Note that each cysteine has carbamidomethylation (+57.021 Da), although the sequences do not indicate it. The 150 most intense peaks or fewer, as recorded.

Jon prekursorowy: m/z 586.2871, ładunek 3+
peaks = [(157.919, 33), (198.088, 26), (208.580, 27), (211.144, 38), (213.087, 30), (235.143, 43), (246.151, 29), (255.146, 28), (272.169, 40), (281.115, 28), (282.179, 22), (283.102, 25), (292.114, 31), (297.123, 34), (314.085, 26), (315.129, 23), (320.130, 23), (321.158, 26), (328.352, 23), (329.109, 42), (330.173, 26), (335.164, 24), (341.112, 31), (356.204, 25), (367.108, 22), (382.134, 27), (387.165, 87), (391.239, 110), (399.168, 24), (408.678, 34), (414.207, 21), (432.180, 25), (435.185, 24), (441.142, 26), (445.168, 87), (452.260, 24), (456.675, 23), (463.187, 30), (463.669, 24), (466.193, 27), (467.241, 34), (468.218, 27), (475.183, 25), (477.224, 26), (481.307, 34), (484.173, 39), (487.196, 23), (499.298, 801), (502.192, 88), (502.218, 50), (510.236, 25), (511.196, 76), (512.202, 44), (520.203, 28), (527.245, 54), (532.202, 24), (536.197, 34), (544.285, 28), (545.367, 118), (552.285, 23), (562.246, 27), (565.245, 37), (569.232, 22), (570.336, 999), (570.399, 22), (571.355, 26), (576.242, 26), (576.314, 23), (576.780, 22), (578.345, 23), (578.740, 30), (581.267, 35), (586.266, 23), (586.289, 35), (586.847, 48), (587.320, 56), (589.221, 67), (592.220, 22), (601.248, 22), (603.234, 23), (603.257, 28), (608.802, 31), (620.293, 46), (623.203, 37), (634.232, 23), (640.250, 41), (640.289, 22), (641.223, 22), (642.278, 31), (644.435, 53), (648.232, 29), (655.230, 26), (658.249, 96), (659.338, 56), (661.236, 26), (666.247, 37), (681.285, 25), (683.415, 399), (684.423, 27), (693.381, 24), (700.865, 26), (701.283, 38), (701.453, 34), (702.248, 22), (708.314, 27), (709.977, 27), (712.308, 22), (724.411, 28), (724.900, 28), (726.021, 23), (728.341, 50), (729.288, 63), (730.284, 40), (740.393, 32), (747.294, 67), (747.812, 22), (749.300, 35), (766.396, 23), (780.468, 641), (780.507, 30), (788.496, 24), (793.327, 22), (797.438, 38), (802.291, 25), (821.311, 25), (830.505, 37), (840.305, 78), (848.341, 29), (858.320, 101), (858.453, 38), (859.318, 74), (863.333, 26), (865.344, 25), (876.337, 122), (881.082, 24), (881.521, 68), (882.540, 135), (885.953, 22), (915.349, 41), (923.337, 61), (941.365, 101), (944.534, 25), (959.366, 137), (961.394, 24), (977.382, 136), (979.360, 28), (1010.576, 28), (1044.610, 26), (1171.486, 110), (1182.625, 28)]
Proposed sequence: GGGSQDSSAETPLAGGLPR
Confidence: 0.99
Could also be: none close
Modifications: none | Chemical formula: C71H117N23O29 | Bonds covered: 10 of 18 | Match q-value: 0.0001 | Species: Homo sapiens | Order not fixed by the main ion series: G1-Q5, S8-A9, G15-L17, P18-R19
Peak labels: y2 (272.169); y5 (499.298); y6 (570.336); y7 (683.415); y8 (780.468); y9 (881.521); y10 (1010.576); b5 (387.165); b6 (502.192); b7 (589.221); b9 (747.294); b10 (876.337); b11 (977.382); y2-NH3 (255.146); y12-NH3(2+) (576.314); b6-H2O (484.173); b8-H2O (658.249); b9-H2O (729.288); b10-H2O (858.320); b11-H2O (959.366); a10 (848.341); parent(3+) (586.289); internal-PL (211.144); internal-PLA (282.179); y7 isotope (684.423); b10-H2O isotope (859.318)

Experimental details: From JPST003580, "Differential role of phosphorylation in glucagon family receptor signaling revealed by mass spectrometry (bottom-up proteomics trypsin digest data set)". Material from Homo sapiens was analysed. Experimental condition: strain: FreeStyle 293-F; material: cells; treatment: vehicle (DMSO); time: 10 min. Proteolysis: trypsin.